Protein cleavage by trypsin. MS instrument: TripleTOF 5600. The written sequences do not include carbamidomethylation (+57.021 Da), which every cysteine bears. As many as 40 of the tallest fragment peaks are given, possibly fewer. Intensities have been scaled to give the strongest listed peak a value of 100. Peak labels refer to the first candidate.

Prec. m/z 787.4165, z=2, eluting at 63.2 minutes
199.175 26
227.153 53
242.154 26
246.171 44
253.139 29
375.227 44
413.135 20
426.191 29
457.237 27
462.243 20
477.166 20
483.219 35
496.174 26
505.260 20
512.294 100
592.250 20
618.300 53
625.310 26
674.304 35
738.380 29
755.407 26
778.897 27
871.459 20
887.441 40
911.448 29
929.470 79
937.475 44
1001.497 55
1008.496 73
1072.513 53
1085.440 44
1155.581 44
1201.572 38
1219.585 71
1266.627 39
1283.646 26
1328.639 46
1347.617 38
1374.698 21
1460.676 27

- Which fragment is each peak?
  375.227 → y3 +EVK
512.294 → y4 +H
887.441 → y7 +M(ox)DL
1001.497 → y8 +N
1072.513 → y9 +A
1219.585 → y10 +F
1328.639 → b11
937.475 → y8-CH4SO
1155.581 → y10-CH4SO
1201.572 → y10-H2O
1283.646 → y11-CH4SO
755.407 → precursor-CH4SO 2+
778.897 → precursor-NH3 2+

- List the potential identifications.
  #1 LLQFANM(ox)DLHEVK - 0.99

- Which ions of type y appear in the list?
  y3, y4, y7, y8, y9 and y10.